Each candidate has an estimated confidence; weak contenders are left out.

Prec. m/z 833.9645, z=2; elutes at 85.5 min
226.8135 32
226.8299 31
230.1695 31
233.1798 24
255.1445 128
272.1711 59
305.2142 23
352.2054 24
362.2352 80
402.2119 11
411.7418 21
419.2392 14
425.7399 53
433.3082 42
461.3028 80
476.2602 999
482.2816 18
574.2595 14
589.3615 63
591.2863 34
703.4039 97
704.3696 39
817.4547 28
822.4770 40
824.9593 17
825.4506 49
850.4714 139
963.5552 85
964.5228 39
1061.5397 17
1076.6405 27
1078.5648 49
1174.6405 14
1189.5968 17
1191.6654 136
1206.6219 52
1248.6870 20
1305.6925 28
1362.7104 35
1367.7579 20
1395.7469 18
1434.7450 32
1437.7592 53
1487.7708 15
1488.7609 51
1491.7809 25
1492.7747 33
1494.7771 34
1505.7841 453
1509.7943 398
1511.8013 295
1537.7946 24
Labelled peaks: y2 at 272.1711 | y3 at 419.2392 | y4 at 476.2602 | y5 at 591.2863 | y6 at 704.3696 | y7 at 817.4547 | y8 at 964.5228 | y9 at 1078.5648 | y10 at 1206.6219 | y11 at 1305.6925 | b1 at 362.2352 | b2 at 461.3028 | b3 at 589.3615 | b4 at 703.4039 | b5 at 850.4714 | b6 at 963.5552 | b7 at 1076.6405 | b8 at 1191.6654 | b9 at 1248.6870 | b10 at 1395.7469 | y2-NH3 at 255.1445 | y3-NH3 at 402.2119 | y5-NH3 at 574.2595 | y9-NH3 at 1061.5397 | y10-NH3 at 1189.5968 | b8-NH3 at 1174.6405 | a2 at 433.3082 | a5 at 822.4770 | a10 at 1367.7579 | parent-H2O++ at 824.9593 | parent-NH3++ at 825.4506 | intact tag at 305.2142
Interpretation: (tmtpro)-GVQNFILDGFPR 99%
PTMs: a TMTpro tag on the N-terminus | Elemental formula: C71[13C]7H120N18[15N]2O20 | Mass error: -1.1 ppm | Backbone bonds with an ion: 10 of 11 | Protein match: Adenylate kinase (adk, P61115) | Position in protein: 75-86 | Neutral mass: 1665.914 Da | Residues the ladder does not order: P11-R12

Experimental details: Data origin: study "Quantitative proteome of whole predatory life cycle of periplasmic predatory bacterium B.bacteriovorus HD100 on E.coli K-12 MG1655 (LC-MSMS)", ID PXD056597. Taxonomy: Bdellovibrio bacteriovorus HD100. Sample conditions: strain: HD100 and K-12 MG1655; material: cell pellet; genotype: wild type; medium: Ca/HEPES buffer. The protease used was trypsin. Spectra were acquired on Orbitrap Fusion Lumos.